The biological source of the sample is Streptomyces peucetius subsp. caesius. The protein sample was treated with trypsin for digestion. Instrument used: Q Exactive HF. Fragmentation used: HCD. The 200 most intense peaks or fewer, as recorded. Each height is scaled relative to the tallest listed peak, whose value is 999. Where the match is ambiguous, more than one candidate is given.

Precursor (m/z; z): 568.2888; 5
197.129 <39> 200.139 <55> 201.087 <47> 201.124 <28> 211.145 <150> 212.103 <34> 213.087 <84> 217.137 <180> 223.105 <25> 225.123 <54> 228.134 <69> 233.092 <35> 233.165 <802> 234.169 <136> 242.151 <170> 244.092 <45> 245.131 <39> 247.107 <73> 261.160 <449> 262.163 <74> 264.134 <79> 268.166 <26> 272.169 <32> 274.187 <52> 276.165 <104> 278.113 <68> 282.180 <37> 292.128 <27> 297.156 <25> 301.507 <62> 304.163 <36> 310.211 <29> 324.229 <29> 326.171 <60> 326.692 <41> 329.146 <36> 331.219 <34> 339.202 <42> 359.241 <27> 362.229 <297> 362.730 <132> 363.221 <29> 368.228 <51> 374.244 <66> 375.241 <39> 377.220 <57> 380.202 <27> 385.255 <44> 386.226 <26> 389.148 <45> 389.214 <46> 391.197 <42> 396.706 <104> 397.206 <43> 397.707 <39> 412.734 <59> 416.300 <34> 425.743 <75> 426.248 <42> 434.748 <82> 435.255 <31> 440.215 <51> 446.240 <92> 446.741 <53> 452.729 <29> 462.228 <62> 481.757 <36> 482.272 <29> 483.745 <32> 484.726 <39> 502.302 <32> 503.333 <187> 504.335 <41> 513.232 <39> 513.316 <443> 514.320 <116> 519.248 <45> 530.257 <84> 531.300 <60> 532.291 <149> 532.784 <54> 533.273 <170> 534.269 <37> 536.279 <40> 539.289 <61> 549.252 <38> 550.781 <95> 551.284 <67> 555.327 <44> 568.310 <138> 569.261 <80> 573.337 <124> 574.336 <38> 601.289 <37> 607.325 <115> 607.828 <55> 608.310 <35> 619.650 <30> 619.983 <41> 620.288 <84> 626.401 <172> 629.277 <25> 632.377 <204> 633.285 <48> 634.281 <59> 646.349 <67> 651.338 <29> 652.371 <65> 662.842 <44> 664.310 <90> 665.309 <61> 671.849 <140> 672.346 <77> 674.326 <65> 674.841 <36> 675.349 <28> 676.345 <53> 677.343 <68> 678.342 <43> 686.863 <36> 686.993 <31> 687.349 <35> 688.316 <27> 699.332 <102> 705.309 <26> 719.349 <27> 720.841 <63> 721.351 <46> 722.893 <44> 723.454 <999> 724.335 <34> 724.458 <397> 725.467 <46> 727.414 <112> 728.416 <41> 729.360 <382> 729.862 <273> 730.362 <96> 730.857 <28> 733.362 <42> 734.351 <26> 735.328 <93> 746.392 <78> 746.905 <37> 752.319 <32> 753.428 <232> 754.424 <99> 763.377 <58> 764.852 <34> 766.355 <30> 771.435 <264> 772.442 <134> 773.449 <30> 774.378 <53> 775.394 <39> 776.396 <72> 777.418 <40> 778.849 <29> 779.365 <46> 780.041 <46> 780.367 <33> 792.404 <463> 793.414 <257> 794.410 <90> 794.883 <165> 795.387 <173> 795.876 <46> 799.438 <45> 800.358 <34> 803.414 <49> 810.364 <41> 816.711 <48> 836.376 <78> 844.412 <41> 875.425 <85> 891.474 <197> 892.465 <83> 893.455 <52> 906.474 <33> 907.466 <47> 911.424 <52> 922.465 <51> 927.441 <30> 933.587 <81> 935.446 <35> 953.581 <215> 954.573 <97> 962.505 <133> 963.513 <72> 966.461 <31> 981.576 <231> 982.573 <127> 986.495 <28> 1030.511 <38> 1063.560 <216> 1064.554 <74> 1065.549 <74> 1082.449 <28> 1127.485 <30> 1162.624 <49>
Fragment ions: 200.139 y(3)-17^2+, 233.165 a(2), 234.169 a(2) M+1, 261.160 b(2), 262.163 b(2) M+1, 374.244 b(3), 380.202 GGHK internal, 389.148 VC[+57.0215]E internal, 396.706 y(6)^2+, 397.206 y(6)^2+ M+1, 397.707 y(6)^2+ M+2, 416.300 y(3), 446.240 y(7)^2+, 446.741 y(7)^2+ M+1, 481.757 y(8)^2+, 502.302 b(4), 503.333 y(4), 504.335 y(4) M+1, 532.291 y(9)^2+, 619.650 y(16)^3+, 619.983 y(16)^3+ M+1, 632.377 y(5), 779.365 y(20)^3+, 792.404 y(6), 793.414 y(6) M+1, 794.410 y(6) M+2, 803.414 y(13)^2+, 891.474 y(7), 962.505 y(8), 963.513 y(8) M+1, 986.495 y(17)^2+, 1063.560 y(9), 1064.554 y(9) M+1, 1065.549 y(9) M+2, 1162.624 y(10)
Best hit: LFIQYNSDGGHKEWVTAVC[+57.0215]ESIRK (good)
PTMs: carbamidomethylation on C19
Bond coverage: 14 of 23
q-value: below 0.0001